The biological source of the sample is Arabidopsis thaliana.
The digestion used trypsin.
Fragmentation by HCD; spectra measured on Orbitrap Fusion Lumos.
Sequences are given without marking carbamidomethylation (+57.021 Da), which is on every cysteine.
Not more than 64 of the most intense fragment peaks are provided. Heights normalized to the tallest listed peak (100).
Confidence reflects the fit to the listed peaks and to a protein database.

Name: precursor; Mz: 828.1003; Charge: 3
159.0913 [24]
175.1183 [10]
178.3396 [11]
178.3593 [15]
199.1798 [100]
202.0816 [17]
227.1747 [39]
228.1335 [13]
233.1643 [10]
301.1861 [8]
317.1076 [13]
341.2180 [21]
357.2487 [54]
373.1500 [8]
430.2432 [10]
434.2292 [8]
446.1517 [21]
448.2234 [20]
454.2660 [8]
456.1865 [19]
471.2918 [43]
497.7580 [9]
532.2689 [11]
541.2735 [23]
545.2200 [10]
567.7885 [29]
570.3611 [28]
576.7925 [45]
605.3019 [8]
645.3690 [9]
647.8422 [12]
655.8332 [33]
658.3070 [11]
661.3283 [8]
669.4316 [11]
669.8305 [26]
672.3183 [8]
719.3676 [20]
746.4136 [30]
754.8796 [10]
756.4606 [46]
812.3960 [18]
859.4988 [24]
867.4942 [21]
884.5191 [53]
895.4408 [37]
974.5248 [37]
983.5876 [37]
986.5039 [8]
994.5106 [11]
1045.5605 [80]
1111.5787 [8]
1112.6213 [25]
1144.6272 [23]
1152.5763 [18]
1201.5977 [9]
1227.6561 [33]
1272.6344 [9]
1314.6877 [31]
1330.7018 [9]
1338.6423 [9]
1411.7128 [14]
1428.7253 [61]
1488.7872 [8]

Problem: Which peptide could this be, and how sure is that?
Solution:
- LFDERPHVSAWVADITSRPSAK, probability 99%

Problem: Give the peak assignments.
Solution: 645.3690: y6+, 746.4136: y7+, 859.4988: y8+, 974.5248: y9+, 1045.5605: y10+, 1144.6272: y11+, 1330.7018: y12+, 1488.7872: y14+, 661.3283: b5+, 895.4408: b7+, 448.2234: b7++, 994.5106: b8+, 497.7580: b8++, 541.2735: b9++, 1152.5763: b10+, 576.7925: b10++, 669.8305: b11++, 719.3676: b12++, 754.8796: b13++, 812.3960: b14++, 532.2689: b9-H2O++, 567.7885: b10-H2O++, 233.1643: a2+, 159.0913: imm(W)
Apparently also in the isolation window: IINSDEVQSVVNPIK (2+), giving 227.1747: b2+, 341.2180: b3+, 357.2487: y3+, 471.2918: y4+, 570.3611: y5+, 669.4316: y6+, 672.3183: b6+, 756.4606: y7+, 884.5191: y8+, 983.5876: y9+, 1112.6213: y10+, 1227.6561: y11+, 1314.6877: y12+, 1428.7253: y13+